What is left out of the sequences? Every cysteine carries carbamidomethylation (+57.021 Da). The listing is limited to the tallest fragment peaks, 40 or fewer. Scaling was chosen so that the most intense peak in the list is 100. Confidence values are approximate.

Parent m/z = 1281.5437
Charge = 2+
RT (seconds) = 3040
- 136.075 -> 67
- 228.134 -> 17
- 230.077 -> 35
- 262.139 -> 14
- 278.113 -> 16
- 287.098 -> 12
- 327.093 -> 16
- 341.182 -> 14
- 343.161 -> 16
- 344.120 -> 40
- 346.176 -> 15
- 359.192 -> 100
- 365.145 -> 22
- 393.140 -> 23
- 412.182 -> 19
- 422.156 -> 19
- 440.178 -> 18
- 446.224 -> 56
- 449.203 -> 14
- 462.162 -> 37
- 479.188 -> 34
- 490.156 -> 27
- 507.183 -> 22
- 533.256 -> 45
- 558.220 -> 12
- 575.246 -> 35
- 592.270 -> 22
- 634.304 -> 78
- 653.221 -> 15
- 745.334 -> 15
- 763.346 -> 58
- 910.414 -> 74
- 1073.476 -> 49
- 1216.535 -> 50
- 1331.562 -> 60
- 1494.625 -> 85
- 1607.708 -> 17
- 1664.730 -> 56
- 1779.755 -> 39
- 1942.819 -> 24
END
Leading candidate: INDGGYYDGLYDE(me)YFETSSPDK (high, 90%)
Formula: C115H156N24O43
Precursor mass error: -1.2 ppm
Explained intensity: 80%
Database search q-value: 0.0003
Measured neutral mass: 2561.073 Da
Explained peaks:
- y2, 262.139
- y3, 359.192
- y4, 446.224
- y5, 533.256
- y6, 634.304
- y7, 763.346
- y8, 910.414
- y9, 1073.476
- y10, 1216.535
- y11, 1331.562
- y12, 1494.625
- y13, 1607.708
- y14, 1664.730
- y15, 1779.755
- y16, 1942.819
- b2, 228.134
- b3, 343.161
- y3-H2O, 341.182
- y7-H2O, 745.334
- b5-NH3, 440.178
- internal ND, 230.077
- internal GGY, 278.113
- internal NDG, 287.098
- internal NDGG, 344.120
- internal DGGY, 393.140
- internal YDE(me), 422.156
- internal YDGL, 449.203
- immonium Y, 136.075

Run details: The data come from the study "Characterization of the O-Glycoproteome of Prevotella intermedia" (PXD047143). The material is from Prevotella intermedia ATCC 25611 = DSM 20706. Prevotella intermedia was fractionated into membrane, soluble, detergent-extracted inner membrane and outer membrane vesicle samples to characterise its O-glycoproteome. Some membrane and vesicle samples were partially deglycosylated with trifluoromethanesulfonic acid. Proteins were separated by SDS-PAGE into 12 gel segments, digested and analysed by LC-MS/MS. Conditions of this sample: strain: ATCC 25611. Proteolysis: trypsin. Instrument used: Orbitrap Fusion Lumos.